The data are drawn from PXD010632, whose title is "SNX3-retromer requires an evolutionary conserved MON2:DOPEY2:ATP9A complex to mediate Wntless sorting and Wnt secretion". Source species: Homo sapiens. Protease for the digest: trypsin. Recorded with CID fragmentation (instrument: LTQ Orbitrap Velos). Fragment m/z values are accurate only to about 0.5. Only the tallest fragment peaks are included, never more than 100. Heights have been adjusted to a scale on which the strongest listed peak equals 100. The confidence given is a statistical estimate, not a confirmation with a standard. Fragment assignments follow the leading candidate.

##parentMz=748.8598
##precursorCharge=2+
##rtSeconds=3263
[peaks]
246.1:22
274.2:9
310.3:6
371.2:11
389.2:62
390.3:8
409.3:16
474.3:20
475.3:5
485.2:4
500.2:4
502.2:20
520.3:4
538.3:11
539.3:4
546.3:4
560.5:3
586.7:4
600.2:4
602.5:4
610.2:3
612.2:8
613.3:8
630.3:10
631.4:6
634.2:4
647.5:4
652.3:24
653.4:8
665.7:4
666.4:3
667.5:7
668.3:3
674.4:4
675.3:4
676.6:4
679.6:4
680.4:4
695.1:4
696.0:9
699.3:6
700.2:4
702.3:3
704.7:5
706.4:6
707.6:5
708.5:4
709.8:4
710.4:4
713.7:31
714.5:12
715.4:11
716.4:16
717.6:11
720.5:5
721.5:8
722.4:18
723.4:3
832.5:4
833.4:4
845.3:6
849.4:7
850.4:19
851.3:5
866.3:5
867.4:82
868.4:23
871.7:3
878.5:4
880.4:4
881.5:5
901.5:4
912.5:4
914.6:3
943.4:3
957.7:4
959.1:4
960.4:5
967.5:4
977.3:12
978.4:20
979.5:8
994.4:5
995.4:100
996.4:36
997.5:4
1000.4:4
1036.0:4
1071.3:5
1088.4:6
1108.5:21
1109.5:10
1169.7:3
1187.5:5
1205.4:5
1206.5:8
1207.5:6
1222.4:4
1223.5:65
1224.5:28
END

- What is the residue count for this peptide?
  12 residues.

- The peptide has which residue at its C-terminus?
  The residue is arginine (R).

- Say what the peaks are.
  y3 409.3, y4 538.3, y5 652.3, y7 867.4, y8 995.4, y9 1108.5, y10 1223.5, b2 274.2, b3 389.2, b4 502.2, b5 630.3, b7 845.3, b9 1088.4, b10 1187.5, y4-H2O 520.3, y7-H2O 849.4, y7-NH3 850.4, y8-NH3 978.4, y10-NH3 1206.5, b3-H2O 371.2, b5-NH3 613.3, b9-NH3 1071.3, a2 246.1, a4 474.3, b3 13C 390.3, y4 13C 539.3, y5 13C 653.4, y7-NH3 13C 851.3, y7 13C 868.4, y8-NH3 13C 979.5, y8 13C 996.4, y9 13C 1109.5, y10-NH3 13C 1207.5, y10 13C 1224.5

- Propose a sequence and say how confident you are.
  C[Carbamidomethyl]IDIQQSNEVER[Label:13C(6)]
How sure: very high, 98%

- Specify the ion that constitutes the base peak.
  m/z 995.4 is identified as y8, representing the last 8 residues (QQSNEVER), charge 1+.

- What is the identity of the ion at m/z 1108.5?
  Assignment for m/z 1108.5: y9, i.e. the last 9 residues (IQQSNEVER), charge 1+.

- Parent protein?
  Rapamycin-insensitive companion of mTOR (RICTOR, Q6R327), residues 132 to 143.

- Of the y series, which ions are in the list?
  y3, y4, y5, y7, y8, y9 and y10.